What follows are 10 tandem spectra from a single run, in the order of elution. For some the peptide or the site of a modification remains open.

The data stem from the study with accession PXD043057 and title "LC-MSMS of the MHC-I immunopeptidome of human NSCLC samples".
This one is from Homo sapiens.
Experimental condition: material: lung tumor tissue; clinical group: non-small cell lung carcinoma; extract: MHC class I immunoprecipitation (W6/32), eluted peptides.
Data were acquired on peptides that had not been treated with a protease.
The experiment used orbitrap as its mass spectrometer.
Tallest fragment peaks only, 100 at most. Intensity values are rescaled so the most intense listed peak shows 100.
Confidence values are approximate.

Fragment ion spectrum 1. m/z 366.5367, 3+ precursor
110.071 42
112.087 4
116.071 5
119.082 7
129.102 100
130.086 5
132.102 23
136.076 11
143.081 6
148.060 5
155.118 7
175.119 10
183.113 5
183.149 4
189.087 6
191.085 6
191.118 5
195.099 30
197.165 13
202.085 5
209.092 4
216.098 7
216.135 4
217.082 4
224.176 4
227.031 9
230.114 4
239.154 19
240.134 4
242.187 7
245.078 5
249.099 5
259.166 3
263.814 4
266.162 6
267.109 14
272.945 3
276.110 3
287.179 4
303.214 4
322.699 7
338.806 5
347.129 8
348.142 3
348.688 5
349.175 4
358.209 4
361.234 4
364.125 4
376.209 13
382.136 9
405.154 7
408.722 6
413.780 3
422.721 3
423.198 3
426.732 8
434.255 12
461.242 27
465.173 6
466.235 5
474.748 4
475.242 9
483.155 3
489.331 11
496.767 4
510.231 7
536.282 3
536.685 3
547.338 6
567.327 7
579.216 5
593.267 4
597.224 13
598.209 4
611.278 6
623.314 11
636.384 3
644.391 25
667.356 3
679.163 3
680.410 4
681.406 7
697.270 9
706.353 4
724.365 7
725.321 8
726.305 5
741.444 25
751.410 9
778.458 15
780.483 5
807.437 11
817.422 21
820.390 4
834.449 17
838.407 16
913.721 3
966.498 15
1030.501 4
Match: KLKHEDTNL
Reliability: leaning
Alternative assignments: KIKHEDTNL (doubtful)
The sequence fits with Ile and with Leu.
Fragment matches for the first candidate:
132.102 y1
242.187 b2
636.384 b5
751.410 b6
376.209 b6++
426.732 b7++
966.498 b8
838.407 y7-H2O
224.176 b2-H2O
489.331 b4-H2O
834.449 b7-H2O
474.748 b8-H2O++
475.242 b8-NH3++
364.125 int(HED-H2O)
382.136 int(HED)
510.231 int(KHED)
110.071 imm H
Further peaks fit a co-eluting peptide: KTQPPLMKR (3+), giving y1 175.119, y2 303.214, b3 358.209, y3 434.255, y4 547.338, y5 644.391, y6 741.444

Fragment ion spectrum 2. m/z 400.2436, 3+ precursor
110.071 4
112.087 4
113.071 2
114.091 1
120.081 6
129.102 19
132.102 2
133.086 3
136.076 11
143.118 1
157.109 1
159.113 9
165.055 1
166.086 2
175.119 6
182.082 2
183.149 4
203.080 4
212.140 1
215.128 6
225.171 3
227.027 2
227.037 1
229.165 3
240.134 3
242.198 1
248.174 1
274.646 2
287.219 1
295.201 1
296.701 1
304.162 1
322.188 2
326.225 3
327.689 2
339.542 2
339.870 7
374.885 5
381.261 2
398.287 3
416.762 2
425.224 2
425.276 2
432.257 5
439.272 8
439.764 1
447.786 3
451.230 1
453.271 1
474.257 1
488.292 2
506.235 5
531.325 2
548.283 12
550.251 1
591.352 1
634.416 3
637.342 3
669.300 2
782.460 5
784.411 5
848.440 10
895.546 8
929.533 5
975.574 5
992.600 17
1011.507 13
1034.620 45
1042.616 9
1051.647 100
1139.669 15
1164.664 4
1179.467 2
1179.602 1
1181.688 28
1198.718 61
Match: RIKPRPERF
Reliability: fairly confident
Alternative assignments: none close
PTMs: none; Order taken from the database: none
Fragment matches:
166.086 y1
322.188 y2
451.230 y3
548.283 y4
274.646 y4++
929.533 y7
1042.616 y8
398.287 b3
248.174 b4++
326.225 b5++
439.272 b7++
784.411 y6-NH3
381.261 b3-NH3
634.416 b5-NH3
242.198 a2
1198.718 precursor
112.087 imm R-NH3
120.081 imm F

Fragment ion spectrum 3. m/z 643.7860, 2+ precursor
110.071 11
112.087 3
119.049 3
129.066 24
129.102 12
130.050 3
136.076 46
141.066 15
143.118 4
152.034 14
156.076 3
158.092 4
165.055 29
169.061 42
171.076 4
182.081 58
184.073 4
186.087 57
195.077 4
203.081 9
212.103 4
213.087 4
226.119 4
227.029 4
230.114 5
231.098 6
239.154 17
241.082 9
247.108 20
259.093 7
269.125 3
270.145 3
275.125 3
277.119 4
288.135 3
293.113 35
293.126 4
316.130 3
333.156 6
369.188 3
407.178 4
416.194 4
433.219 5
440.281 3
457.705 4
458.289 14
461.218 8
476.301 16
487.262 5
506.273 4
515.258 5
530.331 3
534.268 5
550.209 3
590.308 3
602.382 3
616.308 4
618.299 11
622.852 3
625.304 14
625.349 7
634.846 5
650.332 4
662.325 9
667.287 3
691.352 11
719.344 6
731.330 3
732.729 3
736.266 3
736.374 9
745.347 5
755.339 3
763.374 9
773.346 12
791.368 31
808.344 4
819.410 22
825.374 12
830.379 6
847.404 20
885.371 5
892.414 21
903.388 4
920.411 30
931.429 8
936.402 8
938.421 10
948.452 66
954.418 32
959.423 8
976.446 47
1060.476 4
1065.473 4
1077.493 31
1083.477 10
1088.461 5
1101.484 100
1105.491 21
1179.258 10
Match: GQFERTQEEY
Reliability: confident
Alternative assignments: none close
PTMs: none; Order taken from the database: G1-Q2
Fragment matches:
182.081 y1
825.374 y6
954.418 y7
1101.484 y8
186.087 b2
333.156 b3
618.299 b5
719.344 b6
847.404 b7
976.446 b8
1105.491 b9
293.113 y2-H2O
550.209 y4-H2O
808.344 y6-NH3
936.402 y7-H2O
1083.477 y8-H2O
169.061 b2-NH3
316.130 b3-NH3
830.379 b7-NH3
959.423 b8-NH3
1088.461 b9-NH3
158.092 a2
590.308 a5
691.352 a6
819.410 a7
948.452 a8
1077.493 a9
212.103 int(TQ-H2O)
230.114 int(TQ)
231.098 int(EE-CO)
241.082 int(EE-H2O)
259.093 int(EE)
277.119 int(FE)
433.219 int(FER)
515.258 int(ERTQ)
534.268 int(FERT)
112.087 imm R-NH3
136.076 imm Y

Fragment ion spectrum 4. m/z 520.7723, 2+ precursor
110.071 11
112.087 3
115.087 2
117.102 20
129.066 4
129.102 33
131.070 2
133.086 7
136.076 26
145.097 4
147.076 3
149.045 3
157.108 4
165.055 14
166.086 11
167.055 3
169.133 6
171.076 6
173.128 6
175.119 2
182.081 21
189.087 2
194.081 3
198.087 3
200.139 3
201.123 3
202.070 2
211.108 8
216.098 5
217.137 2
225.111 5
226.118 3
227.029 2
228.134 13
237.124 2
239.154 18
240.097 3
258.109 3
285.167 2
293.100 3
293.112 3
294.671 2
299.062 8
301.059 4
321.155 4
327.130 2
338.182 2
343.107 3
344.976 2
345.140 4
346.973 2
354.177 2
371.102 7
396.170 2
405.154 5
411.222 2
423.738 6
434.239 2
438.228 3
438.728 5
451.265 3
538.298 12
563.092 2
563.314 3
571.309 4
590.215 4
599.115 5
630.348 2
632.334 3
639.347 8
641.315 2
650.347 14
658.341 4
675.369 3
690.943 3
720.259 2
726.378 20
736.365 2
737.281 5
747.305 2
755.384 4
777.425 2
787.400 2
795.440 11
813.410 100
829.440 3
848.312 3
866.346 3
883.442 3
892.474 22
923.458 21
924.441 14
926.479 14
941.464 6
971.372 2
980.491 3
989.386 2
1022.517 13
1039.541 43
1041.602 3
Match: VQSSTSIRY
Reliability: confident
Alternative assignments: none close
PTMs: none; Order taken from the database: none
Fragment matches:
182.081 y1
338.182 y2
451.265 y3
538.298 y4
639.347 y5
726.378 y6
813.410 y7
941.464 y8
228.134 b2
321.155 y2-NH3
434.239 y3-NH3
923.458 y8-H2O
924.441 y8-NH3
211.108 b2-NH3
200.139 a2
112.087 imm R-NH3
136.076 imm Y

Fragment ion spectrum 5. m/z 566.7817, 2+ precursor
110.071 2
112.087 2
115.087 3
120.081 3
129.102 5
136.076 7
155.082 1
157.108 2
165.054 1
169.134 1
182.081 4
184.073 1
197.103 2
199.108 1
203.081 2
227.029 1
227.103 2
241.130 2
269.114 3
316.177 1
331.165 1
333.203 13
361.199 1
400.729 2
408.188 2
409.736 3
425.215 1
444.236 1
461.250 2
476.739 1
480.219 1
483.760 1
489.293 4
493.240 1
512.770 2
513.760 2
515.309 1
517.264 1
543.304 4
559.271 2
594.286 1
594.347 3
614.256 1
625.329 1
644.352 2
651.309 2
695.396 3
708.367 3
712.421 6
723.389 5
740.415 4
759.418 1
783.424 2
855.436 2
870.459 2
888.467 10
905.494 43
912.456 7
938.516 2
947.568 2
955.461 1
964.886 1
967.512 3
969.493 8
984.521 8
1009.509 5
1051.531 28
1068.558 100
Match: RGFM[Oxidation]VTRSY
Reliability: fairly confident
Alternative assignments: none close
PTMs: oxidation on M4; Order taken from the database: R1-F3, V5-T6
Fragment matches:
182.081 y1
269.114 y2
425.215 y3
625.329 y5
361.199 b3
408.188 y3-NH3
708.367 y6-CH4SO
855.436 y7-CH4SO
912.456 y8-CH4SO
480.219 y8-NH3++
197.103 b2-NH3
444.236 b4-CH4SO
543.304 b5-CH4SO
644.352 b6-CH4SO
333.203 a3
112.087 imm R-NH3
120.081 imm F
136.076 imm Y

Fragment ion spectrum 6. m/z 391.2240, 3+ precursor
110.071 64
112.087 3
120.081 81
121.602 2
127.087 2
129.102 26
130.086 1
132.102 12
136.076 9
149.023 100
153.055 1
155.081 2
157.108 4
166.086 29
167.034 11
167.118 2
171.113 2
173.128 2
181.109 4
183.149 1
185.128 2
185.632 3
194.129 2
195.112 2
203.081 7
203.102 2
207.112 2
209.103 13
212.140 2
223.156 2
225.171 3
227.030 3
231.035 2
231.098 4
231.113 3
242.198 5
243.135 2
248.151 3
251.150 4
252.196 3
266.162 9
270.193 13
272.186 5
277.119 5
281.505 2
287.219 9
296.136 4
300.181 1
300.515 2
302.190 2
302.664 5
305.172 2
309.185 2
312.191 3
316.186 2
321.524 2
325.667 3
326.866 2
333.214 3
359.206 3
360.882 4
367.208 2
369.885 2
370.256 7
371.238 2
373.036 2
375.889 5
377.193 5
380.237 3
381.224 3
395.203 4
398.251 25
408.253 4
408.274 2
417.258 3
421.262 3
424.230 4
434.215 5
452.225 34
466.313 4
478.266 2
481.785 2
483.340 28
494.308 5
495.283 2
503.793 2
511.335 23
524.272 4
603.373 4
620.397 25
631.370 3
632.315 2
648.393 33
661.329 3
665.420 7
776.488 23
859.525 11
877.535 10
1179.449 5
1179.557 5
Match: RLQLHKTEF
Reliability: confident
Alternative assignments: none close
PTMs: none; Order taken from the database: R1-L2
Fragment matches:
166.086 y1
524.272 y4
661.329 y5
270.193 b2
398.251 b3
511.335 b4
648.393 b5
776.488 b6
877.535 b7
503.793 b8++
277.119 y2-H2O
127.087 b2-NH3++
380.237 b3-H2O
381.224 b3-NH3
494.308 b4-NH3
631.370 b5-NH3
316.186 b5-NH3++
859.525 b7-H2O
495.283 b8-NH3++
242.198 a2
370.256 a3
483.340 a4
620.397 a5
203.102 int(TE-CO)
223.156 int(LH-CO)
231.098 int(TE)
251.150 int(LH)
266.162 int(HK)
367.208 int(HKT)
110.071 imm H
112.087 imm R-NH3
120.081 imm F

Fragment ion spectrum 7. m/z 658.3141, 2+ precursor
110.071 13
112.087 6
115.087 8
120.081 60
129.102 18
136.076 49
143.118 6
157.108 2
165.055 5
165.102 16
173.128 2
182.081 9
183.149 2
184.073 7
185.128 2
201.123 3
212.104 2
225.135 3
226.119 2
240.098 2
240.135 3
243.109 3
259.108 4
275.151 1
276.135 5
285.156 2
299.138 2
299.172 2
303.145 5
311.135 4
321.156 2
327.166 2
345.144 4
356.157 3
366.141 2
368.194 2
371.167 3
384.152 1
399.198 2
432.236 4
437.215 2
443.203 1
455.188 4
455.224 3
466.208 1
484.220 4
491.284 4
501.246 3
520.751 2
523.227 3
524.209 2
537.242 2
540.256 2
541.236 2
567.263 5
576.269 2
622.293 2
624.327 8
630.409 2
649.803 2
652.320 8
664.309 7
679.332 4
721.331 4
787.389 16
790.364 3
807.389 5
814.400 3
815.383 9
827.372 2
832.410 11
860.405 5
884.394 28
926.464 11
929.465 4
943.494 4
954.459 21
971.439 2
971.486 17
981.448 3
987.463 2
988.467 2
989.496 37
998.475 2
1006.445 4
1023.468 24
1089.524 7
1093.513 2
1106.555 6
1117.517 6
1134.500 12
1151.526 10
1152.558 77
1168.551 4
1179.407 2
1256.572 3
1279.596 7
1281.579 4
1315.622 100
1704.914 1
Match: FQRGYYRYY
Reliability: confident
Alternative assignments: none close
PTMs: none; Order taken from the database: none
Fragment matches:
182.081 y1
345.144 y2
501.246 y3
664.309 y4
827.372 y5
884.394 y6
520.751 y7++
1168.551 y8
276.135 b2
432.236 b3
652.320 b5
815.383 b6
971.486 b7
484.220 y3-NH3
1023.468 y7-NH3
1151.526 y8-NH3
576.269 y8-NH3++
259.108 b2-NH3
954.459 b7-NH3
1117.517 b8-NH3
624.327 a5
787.389 a6
943.494 a7
649.803 precursor-NH3++
1315.622 precursor
384.152 int(GYY)
540.256 int(RGYY)
112.087 imm R-NH3
120.081 imm F
136.076 imm Y

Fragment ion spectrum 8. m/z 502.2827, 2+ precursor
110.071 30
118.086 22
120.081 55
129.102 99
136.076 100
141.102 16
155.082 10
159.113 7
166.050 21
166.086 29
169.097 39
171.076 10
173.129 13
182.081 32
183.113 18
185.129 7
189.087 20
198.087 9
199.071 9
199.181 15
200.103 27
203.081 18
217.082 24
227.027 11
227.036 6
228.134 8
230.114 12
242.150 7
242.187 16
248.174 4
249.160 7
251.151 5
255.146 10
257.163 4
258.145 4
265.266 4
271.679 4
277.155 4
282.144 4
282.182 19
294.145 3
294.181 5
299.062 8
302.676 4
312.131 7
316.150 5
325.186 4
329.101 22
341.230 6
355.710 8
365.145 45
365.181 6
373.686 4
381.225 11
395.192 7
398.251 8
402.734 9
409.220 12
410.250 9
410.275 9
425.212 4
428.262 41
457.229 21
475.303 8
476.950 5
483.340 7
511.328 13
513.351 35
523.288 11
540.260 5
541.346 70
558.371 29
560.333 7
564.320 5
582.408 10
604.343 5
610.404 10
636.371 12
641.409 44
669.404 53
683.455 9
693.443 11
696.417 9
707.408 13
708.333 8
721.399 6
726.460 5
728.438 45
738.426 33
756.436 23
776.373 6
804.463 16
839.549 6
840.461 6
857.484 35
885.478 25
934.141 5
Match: AQPALKTQF
Reliability: fairly confident
Alternative assignments: none close
PTMs: none; Order taken from the database: A1-Q2
Fragment matches:
166.086 y1
294.145 y2
395.192 y3
523.288 y4
636.371 y5
707.408 y6
804.463 y7
402.734 y7++
200.103 b2
355.710 b7++
120.081 imm F

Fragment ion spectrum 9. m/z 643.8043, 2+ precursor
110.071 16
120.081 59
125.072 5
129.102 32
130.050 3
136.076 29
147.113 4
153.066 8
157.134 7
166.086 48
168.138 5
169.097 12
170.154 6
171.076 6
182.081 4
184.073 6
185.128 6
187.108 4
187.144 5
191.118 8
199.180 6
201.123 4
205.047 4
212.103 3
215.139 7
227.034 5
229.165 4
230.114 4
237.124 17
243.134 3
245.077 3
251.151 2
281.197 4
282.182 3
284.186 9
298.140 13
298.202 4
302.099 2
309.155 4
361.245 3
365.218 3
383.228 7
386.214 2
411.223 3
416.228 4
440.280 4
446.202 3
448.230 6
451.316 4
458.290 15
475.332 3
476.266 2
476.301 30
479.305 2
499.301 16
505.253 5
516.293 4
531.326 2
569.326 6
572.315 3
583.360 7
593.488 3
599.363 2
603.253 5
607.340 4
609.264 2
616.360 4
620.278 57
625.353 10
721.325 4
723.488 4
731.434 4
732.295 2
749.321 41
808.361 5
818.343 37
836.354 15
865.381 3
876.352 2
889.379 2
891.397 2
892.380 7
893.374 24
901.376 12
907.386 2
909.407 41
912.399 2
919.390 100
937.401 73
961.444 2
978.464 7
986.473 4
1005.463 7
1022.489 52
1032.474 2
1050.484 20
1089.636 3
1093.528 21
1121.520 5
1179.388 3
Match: RQYGDESTLAF
Reliability: confident
Alternative assignments: none close
PTMs: none; Order taken from the database: R1-Y3
Fragment matches:
166.086 y1
237.124 y2
448.230 b3
505.253 b4
620.278 b5
749.321 b6
836.354 b7
937.401 b8
1050.484 b9
1121.520 b10
603.253 b5-NH3
732.295 b6-NH3
818.343 b7-H2O
919.390 b8-H2O
1032.474 b9-H2O
721.325 a6
808.361 a7
909.407 a8
1022.489 a9
1093.528 a10
157.134 int(LA-CO)
185.128 int(LA)
187.144 int(TL-CO)
215.139 int(TL)
245.077 int(DE)
302.099 int(GDE)
120.081 imm F
136.076 imm Y

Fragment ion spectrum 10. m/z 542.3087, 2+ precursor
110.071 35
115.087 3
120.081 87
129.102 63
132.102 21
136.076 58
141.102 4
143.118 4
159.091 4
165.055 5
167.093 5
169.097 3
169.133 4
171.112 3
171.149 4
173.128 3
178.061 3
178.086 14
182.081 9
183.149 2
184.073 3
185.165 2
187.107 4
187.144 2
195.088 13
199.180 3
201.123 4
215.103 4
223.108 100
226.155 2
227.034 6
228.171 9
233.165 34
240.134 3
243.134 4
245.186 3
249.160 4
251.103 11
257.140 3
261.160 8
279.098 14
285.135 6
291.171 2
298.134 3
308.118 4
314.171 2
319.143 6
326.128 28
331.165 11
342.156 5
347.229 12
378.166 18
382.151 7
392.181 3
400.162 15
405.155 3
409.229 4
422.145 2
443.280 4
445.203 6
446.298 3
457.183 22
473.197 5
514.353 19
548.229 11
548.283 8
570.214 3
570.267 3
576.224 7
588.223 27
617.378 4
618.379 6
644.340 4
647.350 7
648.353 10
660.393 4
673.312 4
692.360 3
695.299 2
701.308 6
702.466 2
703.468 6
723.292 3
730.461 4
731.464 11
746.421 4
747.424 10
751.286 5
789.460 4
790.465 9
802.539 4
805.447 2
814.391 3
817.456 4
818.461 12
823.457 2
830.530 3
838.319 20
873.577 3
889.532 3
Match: FLYDVVKSL
Reliability: confident
Alternative assignments: none close
PTMs: none; Order taken from the database: F1-L2, D4-V5, K7-S8
Fragment matches:
132.102 y1
347.229 y3
446.298 y4
660.393 y6
823.457 y7
261.160 b2
201.123 y2-H2O
805.447 y7-H2O
233.165 a2
314.171 int(DVV)
378.166 int(YDV)
392.181 int(LYD)
120.081 imm F
136.076 imm Y
Further peaks fit a co-eluting peptide: SYMGHFDLL (2+), giving y2 245.186, b2 251.103, b5 576.224, y5 644.340, b6 723.292, b7 838.319